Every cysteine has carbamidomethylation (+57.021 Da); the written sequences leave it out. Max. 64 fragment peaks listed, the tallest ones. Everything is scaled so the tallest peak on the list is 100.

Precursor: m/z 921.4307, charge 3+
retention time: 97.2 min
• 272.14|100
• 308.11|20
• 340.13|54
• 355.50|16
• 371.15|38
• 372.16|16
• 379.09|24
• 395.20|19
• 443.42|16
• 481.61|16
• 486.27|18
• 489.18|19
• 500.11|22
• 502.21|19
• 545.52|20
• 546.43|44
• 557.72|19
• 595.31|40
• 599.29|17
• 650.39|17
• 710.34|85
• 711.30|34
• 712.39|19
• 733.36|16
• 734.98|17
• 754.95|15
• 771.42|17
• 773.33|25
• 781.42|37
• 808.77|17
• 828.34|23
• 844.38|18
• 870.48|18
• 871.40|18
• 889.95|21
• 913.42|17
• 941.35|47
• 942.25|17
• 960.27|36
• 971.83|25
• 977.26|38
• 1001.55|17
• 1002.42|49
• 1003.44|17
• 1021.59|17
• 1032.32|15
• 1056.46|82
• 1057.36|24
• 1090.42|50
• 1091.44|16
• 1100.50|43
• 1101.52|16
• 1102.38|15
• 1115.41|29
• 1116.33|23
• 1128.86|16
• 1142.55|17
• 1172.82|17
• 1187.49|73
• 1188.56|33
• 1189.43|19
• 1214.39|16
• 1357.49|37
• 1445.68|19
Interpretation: CFAPNCNLIVESGLMDCAPIEVPR, almost certain
Elemental formula: C117H188N32O37S4; Theoretical neutral mass: 2761.2696 Da; Bonds covered: 13 of 23; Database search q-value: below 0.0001; Source protein: Glutaconate CoA-transferase subunit B (gctB, D6GTN2); Location: 44-67; Residues the ladder does not order: C1-F2, P4-L8, V10-S12, G13-L14, P19-I20, P23-R24
Annotation:
272.14 → y2
371.15 → y3
500.11 → y4
710.34 → y6
781.42 → y7
941.35 → y8
1056.46 → y9
1187.49 → y10
1357.49 → y12
308.11 → b2
379.09 → b3
977.26 → b8
1090.42 → b9
960.27 → b8-NH3
595.31 → y5-H2O or b10++
711.30 → y6 M+1
942.25 → y8 M+1
1057.36 → y9 M+1
1091.44 → b9 M+1
1188.56 → y10 M+1

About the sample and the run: This one is from Filifactor alocis. Conditions of this sample: material: cells; medium: fastidious anaerobe agar; time: 3 days; extract: tryptic digest (PreOmics iST). For digestion, trypsin was used. Spectra were recorded on Orbitrap Fusion using HCD fragmentation. The fragment scans are low resolution (about ±0.5 m/z).